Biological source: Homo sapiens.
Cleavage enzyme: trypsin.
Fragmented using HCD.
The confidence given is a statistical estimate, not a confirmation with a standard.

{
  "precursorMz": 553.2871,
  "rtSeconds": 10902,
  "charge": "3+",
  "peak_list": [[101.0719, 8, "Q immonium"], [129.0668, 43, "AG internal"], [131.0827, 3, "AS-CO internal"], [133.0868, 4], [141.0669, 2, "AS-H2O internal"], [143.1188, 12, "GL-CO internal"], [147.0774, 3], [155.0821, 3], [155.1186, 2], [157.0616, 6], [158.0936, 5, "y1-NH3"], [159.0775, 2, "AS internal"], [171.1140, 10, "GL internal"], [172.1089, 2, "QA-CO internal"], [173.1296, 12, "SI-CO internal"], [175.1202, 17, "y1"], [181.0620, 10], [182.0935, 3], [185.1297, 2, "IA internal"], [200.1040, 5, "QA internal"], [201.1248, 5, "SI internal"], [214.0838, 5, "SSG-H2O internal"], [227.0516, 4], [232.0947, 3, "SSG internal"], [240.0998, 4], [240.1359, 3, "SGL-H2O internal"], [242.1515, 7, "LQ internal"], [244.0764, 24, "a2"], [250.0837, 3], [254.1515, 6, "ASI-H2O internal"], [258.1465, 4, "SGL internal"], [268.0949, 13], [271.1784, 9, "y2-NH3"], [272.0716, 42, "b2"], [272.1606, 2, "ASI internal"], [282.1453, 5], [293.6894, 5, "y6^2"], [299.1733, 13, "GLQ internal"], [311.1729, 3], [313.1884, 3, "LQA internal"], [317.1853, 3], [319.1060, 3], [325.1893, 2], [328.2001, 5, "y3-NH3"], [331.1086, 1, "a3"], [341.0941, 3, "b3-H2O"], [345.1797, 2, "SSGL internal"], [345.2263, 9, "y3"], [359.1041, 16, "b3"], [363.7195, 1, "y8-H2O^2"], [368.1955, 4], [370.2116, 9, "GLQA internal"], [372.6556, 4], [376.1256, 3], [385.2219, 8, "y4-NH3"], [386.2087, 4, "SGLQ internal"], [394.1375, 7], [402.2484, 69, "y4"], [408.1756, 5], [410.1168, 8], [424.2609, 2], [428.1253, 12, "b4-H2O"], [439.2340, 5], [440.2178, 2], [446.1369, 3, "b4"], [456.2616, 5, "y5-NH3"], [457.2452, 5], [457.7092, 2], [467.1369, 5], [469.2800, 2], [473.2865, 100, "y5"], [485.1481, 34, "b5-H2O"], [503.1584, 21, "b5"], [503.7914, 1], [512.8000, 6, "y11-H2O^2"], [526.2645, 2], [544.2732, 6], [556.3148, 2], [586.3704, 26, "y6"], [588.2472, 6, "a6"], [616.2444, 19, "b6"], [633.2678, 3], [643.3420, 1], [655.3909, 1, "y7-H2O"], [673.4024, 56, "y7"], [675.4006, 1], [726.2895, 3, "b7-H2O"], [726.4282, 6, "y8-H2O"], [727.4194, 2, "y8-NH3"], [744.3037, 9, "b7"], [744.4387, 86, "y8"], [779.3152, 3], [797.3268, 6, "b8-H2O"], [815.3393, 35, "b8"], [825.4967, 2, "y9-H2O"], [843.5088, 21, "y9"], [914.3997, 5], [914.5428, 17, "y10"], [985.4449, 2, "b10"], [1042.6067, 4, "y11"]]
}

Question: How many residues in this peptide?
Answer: Peptide length = 17 residues.

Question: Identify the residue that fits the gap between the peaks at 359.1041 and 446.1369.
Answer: Subtraction gives 87.0328, which matches the residue mass of serine (S) (87.0320).

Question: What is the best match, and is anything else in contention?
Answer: [-17.0265]-QC[+57.0215]SSGLQAVASIAGGIR, 0.99

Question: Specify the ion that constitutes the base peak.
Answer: m/z 473.2865 is due to y5, that is, the last 5 residues (AGGIR), charge 1+.